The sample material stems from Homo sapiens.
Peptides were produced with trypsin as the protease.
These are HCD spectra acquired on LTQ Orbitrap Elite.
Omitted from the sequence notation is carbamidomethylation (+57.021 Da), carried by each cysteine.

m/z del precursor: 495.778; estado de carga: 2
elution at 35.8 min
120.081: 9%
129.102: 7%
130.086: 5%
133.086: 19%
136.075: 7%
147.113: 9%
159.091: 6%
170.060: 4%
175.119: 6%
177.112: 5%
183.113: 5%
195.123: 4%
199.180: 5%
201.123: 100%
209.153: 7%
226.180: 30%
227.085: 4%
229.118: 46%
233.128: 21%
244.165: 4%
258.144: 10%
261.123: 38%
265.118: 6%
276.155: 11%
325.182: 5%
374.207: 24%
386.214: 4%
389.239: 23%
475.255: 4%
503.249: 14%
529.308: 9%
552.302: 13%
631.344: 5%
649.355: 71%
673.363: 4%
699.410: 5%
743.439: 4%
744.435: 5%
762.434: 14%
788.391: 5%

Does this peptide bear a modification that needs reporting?
None to report.

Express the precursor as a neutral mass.
The expression (m/z − 1.00728) × 2 evaluates to 989.541 Da.

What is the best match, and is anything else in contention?
* DLIPYLEK (confidence 99%)

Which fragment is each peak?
{"201.123": "a_2", "649.355": "y_5", "229.118": "b_2", "261.123": "internal PY", "374.207": "internal IPY", "389.239": "y_3", "233.128": "internal PY-CO", "503.249": "internal PYLE", "762.434": "y_6", "552.302": "y_4", "276.155": "y_2", "258.144": "y_2-H2O", "147.113": "y_1", "136.075": "Imm-Y", "129.102": "y_1-H2O", "325.182": "y_5++", "744.435": "y_6-H2O", "130.086": "y_1-NH3", "631.344": "y_5-H2O"}

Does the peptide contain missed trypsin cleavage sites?
None.